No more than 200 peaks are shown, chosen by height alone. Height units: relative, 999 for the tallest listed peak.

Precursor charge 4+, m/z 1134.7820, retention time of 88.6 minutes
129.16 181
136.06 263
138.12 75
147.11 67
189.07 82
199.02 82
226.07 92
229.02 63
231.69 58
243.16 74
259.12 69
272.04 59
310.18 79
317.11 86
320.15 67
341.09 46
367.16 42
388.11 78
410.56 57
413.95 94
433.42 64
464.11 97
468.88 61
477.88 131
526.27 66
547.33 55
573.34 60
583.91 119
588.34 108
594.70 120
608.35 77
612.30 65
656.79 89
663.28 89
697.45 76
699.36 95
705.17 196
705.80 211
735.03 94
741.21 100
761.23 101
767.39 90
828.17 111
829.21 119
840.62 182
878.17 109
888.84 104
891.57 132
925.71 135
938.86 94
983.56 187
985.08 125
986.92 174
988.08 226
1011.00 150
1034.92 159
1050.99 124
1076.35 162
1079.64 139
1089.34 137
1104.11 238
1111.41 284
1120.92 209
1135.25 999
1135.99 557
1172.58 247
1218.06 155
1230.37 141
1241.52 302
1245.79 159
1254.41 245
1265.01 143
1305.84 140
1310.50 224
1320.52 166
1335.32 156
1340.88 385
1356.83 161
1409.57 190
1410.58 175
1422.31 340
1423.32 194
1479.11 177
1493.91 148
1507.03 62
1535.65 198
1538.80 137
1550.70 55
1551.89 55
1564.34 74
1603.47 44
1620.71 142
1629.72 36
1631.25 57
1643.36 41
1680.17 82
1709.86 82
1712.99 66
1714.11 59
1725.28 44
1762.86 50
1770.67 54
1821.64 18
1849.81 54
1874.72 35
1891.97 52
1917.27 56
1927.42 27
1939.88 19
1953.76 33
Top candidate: none found

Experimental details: The sample originates from Xenopus laevis. The sample was digested using trypsin. Instrument: Orbitrap Fusion (fragmentation by HCD). Fragment tolerance: 0.5 m/z.